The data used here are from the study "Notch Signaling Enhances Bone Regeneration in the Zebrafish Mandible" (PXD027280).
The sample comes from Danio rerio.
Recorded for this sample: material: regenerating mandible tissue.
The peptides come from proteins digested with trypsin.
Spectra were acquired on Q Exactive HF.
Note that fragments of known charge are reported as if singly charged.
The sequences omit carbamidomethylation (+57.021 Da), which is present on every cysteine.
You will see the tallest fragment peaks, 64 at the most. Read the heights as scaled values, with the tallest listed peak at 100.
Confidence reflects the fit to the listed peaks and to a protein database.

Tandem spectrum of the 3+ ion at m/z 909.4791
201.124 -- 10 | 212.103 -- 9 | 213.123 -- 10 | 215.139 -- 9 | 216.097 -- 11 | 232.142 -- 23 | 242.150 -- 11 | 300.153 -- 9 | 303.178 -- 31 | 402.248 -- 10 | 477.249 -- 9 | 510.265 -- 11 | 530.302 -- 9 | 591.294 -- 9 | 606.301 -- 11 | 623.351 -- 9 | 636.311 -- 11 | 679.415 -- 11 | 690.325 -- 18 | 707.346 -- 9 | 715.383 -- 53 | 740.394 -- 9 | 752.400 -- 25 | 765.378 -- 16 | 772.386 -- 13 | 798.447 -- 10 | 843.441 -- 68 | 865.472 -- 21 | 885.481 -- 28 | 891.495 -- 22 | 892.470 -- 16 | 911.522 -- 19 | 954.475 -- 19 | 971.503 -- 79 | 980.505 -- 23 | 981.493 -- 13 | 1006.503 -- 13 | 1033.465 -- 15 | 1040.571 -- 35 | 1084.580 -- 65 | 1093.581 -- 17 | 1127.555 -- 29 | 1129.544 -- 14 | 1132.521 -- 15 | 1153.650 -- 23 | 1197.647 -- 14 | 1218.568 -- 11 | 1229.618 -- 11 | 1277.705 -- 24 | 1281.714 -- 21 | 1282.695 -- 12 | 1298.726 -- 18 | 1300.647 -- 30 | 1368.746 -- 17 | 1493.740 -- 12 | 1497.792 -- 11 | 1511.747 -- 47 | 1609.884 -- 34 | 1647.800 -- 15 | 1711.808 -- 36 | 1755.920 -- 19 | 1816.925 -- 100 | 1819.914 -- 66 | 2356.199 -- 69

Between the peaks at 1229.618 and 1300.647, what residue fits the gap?
The match is alanine (A): gap 71.029, residue mass 71.037.

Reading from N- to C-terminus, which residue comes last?
It is arginine (R).

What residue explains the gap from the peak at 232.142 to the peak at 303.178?
The residue mass of alanine (A) is 71.037, which matches the gap of 71.036.

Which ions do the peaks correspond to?
y2 +GR: 232.14
y3 +A: 303.18
y4 +V: 402.25
y5 +Q: 530.30
y7 +GQ: 715.38
y8 +Q: 843.44
y9 +Q: 971.50
y10 +I: 1084.58
y11 +L: 1197.65
y12 +T: 1298.73
y14 +AQ: 1497.79
b8: 772.39
b9 +I: 885.48
b13: 1229.62
b14 +A: 1300.65
b16++ +QT: 765.38
b18 +LI: 1755.92
y9-NH3: 954.48
y12-NH3: 1281.71
y14-H2O++: 740.39
b11-H2O: 981.49
b13-H2O++: 606.30
b16-H2O: 1511.75
SI internal: 201.12
TL internal: 215.14
IQ internal: 242.15

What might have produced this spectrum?
RGVGSISDIGGETAQTLIQQGQQVAGR (confidence 0.99)

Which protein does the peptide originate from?
Rho GTPase-activating protein 35 (arhgap35a, E7F8G5), residues 708 to 734.

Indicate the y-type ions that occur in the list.
y2, y3, y4, y5, y7, y8, y9, y10, y11, y12 and y14.

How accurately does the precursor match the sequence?
We calculate m/z 909.4775, so the error is +1.7 ppm.